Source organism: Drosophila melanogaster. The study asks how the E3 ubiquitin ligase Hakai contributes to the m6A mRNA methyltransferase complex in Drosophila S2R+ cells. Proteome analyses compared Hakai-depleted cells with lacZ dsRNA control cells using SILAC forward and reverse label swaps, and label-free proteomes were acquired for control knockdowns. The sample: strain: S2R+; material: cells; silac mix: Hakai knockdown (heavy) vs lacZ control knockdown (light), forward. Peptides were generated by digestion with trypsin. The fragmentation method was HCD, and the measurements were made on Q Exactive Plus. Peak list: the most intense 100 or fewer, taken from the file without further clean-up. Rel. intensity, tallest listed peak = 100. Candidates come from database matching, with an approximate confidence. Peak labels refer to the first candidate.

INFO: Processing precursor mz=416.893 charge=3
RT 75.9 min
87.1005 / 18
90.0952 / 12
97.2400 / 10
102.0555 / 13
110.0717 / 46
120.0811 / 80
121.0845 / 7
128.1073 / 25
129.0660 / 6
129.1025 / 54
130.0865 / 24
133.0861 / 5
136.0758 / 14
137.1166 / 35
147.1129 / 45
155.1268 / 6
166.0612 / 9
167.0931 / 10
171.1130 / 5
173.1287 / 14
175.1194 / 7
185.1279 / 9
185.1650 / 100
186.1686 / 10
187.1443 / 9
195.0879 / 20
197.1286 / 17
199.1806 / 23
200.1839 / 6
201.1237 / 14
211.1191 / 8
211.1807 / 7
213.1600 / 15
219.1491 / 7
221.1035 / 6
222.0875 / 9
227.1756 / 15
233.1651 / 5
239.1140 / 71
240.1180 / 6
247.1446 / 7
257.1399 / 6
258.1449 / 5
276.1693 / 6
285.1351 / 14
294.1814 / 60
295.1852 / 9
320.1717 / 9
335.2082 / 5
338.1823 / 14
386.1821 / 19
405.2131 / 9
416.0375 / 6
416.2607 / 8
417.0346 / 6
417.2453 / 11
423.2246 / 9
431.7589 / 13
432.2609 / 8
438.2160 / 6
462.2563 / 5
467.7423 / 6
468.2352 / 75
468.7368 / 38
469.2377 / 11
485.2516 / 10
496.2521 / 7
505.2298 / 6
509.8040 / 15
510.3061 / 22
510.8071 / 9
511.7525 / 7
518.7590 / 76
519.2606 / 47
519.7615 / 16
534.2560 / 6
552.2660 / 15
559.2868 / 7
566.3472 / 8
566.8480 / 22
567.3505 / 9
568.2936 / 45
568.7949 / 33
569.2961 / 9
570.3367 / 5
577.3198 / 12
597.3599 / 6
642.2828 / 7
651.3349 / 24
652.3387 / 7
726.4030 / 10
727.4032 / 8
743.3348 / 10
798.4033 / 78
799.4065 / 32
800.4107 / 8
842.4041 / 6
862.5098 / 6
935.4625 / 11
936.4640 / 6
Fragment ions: 147.1129 y1 +K; 294.1814 y2 +F; 423.2246 y3 +E; 552.2660 y4 +Q(+0.98); 651.3349 y5 +V; 798.4033 y6 +F; 935.4625 y7 +H; 468.2352 y7^2; 518.7590 y8^2 +T; 568.2936 y9^2 +V; 213.1600 b2 +LV; 129.1025 y1-18; 130.0865 y1-17; 276.1693 y2-18; 405.2131 y3-18; 534.2560 y4-18; 559.2868 y9-18^2; 185.1650 a2; 173.1287 internal-VT-28; 201.1237 internal-VT; 211.1191 internal-TH-28; 219.1491 internal-FV-28; 221.1035 internal-TH-18; 239.1140 internal-TH; 247.1446 internal-FV; 257.1399 internal-HF-28; 285.1351 internal-HF; 320.1717 internal-VTH-18; 338.1823 internal-VTH; 386.1821 internal-THF; 485.2516 internal-VTHF; 505.2298 internal-FVQ(+0.98)E; 102.0555 immonium E; 110.0717 immonium H; 120.0811 immonium F; 121.0845 immonium F+i; 186.1686 a2+i; 240.1180 internal-TH+i; 295.1852 y2+i; 468.7368 y7^2+i; 469.2377 y7^2+2i; 519.2606 y8^2+i; 519.7615 y8^2+2i; 568.7949 y9^2+i; 569.2961 y9^2+2i; 652.3387 y5+i; 799.4065 y6+i; 800.4107 y6+2i; 936.4640 y7+i
Peptide matches:
  LVTHFVQ(+0.98)EFK (prob. 99%)
Molecular formula: C60H89N13O16 | Bonds covered: 9 of 9 | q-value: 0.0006 | Protein match: Heat shock 70 kDa protein cognate 4 (Hsc70-4, P11147) | Position in protein: 237-246 | Protein's organism: Drosophila melanogaster